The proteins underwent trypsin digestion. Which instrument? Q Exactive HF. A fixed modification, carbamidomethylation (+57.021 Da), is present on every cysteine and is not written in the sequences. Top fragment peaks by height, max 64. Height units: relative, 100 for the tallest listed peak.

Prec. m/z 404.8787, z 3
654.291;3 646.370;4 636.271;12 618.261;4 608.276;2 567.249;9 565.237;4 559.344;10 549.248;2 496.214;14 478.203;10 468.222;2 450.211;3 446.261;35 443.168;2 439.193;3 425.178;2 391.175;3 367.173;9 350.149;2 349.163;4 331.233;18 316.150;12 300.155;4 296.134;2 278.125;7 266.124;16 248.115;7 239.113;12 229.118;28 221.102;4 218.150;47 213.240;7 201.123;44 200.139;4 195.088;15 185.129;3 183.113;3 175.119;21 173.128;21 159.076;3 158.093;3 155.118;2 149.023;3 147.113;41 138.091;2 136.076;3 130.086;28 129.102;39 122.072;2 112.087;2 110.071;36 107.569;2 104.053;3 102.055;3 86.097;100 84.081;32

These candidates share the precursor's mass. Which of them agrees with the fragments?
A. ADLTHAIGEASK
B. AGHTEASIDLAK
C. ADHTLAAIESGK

Answer B: AGHTEASIDLAK.

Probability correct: 0.99
Peak labels: immonium K-NH3 (84.081), immonium L/I (86.097), immonium E (102.055), immonium H (110.071), y1-H2O (129.102), y1-NH3 (130.086), y1 (147.113), int. AS (159.076), int. LA (185.129), int. GH (195.088), y2-H2O (200.139), y2-NH3 (201.123), y2 (218.150), int. HT-H2O (221.102), int. ID (229.118), int. HT (239.113), b3-H2O (248.115), b3 (266.124), int. GHT-H2O (278.125), int. GHT (296.134), int. DLA (300.155), int. SID (316.150), y3 (331.233), b4-H2O (349.163), b4 (367.173), int. GHTE (425.178), int. HTEA (439.193), y4 (446.261), a5 (468.222), b5-H2O (478.203), b5 (496.214), y5 (559.344), b6 (567.249), b7-H2O (636.271), y6 (646.370), b7 (654.291)